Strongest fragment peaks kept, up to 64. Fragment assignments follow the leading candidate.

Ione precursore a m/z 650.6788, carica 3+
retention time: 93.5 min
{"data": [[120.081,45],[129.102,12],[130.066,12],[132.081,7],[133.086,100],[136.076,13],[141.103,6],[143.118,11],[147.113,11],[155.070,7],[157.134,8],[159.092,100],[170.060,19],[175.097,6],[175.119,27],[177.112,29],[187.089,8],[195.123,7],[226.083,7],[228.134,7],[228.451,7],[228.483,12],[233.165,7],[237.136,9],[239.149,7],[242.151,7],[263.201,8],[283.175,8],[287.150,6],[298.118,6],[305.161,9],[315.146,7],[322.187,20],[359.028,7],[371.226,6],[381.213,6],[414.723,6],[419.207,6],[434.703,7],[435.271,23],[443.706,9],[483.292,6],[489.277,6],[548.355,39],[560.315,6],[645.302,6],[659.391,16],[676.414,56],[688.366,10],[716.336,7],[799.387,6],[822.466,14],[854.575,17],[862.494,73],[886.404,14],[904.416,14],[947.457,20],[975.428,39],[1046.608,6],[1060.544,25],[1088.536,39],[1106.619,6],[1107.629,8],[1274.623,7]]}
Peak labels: 120.08 = immonium F; 159.09 = immonium W; 175.12 = y1; 287.15 = internal WQ-CO; 305.16 = y2-NH3; 315.15 = internal WQ; 322.19 = y2; 419.21 = b3; 435.27 = y3; 443.71 = b8-H2O++; 548.36 = y4; 645.30 = b5; 659.39 = y5-NH3; 676.41 = y5; 716.34 = b6; 862.49 = y6; 886.40 = b8-H2O; 904.42 = b8; 1046.61 = y8; 1060.54 = a10; 1088.54 = b10; 1274.62 = b11
Interpretation: FDRPEATSALWQLLFR - very high, 99%
Modified residues: none; Molecular formula: C91H136N24O24; Precursor error: -0.7 ppm; Share of listed intensity explained: 52%; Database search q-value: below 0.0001
Probably mixed in: IAGAGLLFVGGGIGGTILYAK/3 at m/z 650.05, with 147.11 = y1; 242.15 = b3; 381.21 = y3; 483.29 = b6; 1106.62 = y12

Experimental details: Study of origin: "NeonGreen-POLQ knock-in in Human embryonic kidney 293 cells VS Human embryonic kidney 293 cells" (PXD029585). Sampled organism(s): Homo sapiens. Nuclear extracts (5 mg) immunoprecipitated with mNeonGreen-Trap magnetic agarose beads, on-bead trypsin/LysC digestion, C18 StageTip desalting; label-free nanoLC-MS/MS on Orbitrap Exploris 480. Recorded for this sample: strain: HEK-293T; material: nuclear extract; extract: mNeonGreen-Trap immunoprecipitation. The peptides come from proteins digested with trypsin. Which instrument and fragmentation? Orbitrap Exploris 480 and HCD.